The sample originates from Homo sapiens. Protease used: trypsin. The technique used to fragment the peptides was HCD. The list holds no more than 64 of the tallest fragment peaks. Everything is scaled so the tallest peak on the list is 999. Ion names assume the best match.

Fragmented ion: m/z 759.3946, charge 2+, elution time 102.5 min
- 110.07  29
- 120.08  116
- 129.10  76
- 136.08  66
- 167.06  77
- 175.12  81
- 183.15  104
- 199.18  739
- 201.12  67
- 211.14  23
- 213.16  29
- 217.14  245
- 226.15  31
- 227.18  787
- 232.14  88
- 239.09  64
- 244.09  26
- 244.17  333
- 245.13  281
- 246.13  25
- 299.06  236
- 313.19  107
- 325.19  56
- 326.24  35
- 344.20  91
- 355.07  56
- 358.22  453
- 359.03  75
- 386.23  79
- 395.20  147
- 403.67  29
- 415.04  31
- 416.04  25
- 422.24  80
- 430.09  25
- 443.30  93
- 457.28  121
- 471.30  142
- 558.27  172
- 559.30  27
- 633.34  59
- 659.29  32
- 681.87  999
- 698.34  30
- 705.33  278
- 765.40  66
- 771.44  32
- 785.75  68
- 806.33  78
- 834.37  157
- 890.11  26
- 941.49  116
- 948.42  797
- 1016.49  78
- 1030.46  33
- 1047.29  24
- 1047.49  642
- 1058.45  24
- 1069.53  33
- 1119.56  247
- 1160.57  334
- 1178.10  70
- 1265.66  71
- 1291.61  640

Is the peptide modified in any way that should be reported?
Modifications to report: none.

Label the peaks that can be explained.
175.12,y1 +R
232.14,y2 +G
395.20,y3 +Y
558.27,y4 +Y
705.33,y5 +F
834.37,y6 +E
948.42,y7 +N
1047.49,y8 +V
1160.57,y9 +L
1291.61,y10 +M
227.18,b2 +LI
358.22,b3 +M
471.30,b4 +L
1030.46,y8-NH3
199.18,a2
443.30,a4
213.16,LV internal
217.14,IM-CO internal
244.09,NE internal
245.13,IM internal
344.20,MLV internal
457.28,IMLV internal
120.08,immonium F
136.08,immonium Y

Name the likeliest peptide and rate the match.
LIMLVNEFYYGR
Estimated confidence: high

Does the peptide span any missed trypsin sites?
There are none.

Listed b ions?
b2, b3 and b4.

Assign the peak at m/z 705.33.
It is y5 at m/z 705.33: the last 5 residues (FYYGR), charge 1+.

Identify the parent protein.
Zinc finger protein 280C (ZNF280C, Q8ND82), residues 290 to 301.